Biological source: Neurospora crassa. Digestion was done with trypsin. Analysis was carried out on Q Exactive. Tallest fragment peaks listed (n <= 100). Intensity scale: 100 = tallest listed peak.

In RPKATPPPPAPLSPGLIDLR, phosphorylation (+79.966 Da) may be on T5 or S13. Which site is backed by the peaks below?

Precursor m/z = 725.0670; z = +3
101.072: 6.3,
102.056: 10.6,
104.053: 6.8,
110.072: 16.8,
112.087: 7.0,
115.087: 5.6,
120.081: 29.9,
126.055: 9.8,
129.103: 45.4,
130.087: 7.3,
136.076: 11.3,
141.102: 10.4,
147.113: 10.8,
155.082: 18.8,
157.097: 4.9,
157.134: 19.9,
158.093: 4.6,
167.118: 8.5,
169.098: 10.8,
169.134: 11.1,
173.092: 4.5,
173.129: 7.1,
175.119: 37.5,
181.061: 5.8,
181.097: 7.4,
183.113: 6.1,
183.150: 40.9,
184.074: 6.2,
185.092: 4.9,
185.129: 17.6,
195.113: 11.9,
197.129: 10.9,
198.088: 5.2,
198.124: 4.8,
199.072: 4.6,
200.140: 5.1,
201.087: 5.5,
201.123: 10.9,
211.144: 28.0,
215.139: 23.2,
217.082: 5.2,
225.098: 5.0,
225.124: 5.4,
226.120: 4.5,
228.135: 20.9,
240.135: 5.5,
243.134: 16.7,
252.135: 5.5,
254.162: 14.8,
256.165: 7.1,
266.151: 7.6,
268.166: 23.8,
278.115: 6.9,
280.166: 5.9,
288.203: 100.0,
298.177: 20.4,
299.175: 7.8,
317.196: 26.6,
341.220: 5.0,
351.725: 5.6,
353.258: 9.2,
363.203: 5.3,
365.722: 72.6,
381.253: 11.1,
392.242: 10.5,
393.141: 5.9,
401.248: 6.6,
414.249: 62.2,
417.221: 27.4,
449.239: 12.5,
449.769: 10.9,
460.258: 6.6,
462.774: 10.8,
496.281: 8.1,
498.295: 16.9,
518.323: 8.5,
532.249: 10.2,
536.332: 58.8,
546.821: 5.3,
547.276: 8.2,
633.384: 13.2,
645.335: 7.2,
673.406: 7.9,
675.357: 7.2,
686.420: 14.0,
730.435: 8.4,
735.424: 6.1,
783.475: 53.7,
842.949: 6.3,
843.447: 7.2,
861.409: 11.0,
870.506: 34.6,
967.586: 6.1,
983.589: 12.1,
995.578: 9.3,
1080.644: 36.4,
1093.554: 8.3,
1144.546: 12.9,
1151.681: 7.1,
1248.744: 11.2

The site of modification is T5; the peptide is RPKAT(ph)PPPPAPLSPGLIDLR. Ion(s) y8 at 870.506, y9 at 983.589 and y10 at 1080.644: match for T5, no match for S13.

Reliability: near certain
Ions assigned: 112.09 Imm-R-17; 141.10 internal PA-28; 155.08 internal PG; 157.10 internal SP-28; 158.09 y1-17; 167.12 internal PP-28; 169.10 internal PA; 173.13 internal LS-28; 175.12 y1; 183.11 internal LS-18; 183.15 internal PL-28; 185.09 internal SP; 195.11 internal PP; 200.14 internal KA; 201.12 internal LS; 211.14 internal PL; 254.16 b2; 266.15 internal PPA; 268.17 internal PGL; 280.17 internal PLS-18; 288.20 y2; 298.18 internal PLS; 317.20 b6-98^2; 363.20 internal PPPA; 365.72 b7-98^2; 381.25 internal PGLI; 392.24 y7^2; 414.25 b8-98^2; 460.26 internal PPPPA; 462.77 b9-98^2; 496.28 internal PGLID; 536.33 b5-98; 546.82 b11-98^2; 547.28 b10^2; 633.38 b6-98; 686.42 y6; 730.44 b7-98; 783.48 y7; 870.51 y8; 983.59 y9; 995.58 b10-98; 1080.64 y10; 1093.55 b10; 1151.68 y11; 1248.74 y12